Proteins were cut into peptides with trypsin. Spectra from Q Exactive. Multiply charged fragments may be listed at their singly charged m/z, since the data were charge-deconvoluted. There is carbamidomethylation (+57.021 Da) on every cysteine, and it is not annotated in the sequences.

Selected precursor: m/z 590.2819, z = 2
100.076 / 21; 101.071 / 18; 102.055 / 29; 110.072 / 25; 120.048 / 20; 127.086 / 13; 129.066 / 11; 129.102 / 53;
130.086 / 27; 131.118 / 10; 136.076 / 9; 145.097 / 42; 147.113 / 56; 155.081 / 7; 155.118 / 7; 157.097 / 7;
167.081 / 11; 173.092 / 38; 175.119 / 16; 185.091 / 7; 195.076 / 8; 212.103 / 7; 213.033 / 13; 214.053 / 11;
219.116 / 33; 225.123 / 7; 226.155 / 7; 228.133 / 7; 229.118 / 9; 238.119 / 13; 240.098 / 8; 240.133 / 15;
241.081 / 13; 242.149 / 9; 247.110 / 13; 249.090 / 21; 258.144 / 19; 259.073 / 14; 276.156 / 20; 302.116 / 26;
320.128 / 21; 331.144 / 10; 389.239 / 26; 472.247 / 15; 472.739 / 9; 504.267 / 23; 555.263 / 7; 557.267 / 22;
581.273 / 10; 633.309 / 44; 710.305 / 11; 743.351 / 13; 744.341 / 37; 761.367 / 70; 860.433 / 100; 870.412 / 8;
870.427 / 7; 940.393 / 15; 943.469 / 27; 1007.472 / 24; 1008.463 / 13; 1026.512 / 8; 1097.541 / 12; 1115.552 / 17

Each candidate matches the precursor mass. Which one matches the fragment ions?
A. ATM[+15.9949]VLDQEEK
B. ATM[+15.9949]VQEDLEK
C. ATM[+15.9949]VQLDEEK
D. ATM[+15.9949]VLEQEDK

Candidate B. Matched b and y ions: 7 for A, 10 for B, 8 for C and 6 for D.

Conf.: 0.99
Peaks accounted for: y1 = 147.113; y2 = 276.156; y3 = 389.239; y4 = 504.267; y5 = 633.309; y6 = 761.367; y7 = 860.433; y8 = 1007.472; b2 = 173.092; b3 = 320.128; y1-H2O = 129.102; y1-NH3 = 130.086; y2-H2O = 258.144; y6-H2O = 743.351; y6-NH3 = 744.341; y8-CH4SO = 943.469; b2-H2O = 155.081; b3-H2O = 302.116; a2 = 145.097; p-H2O^2+ = 581.273; M[+15.9949]V-CO internal = 219.116; VQ internal = 228.133; DL internal = 229.118; M[+15.9949]V internal = 247.110; TM[+15.9949] internal = 249.090; immonium Q = 101.071; immonium E = 102.055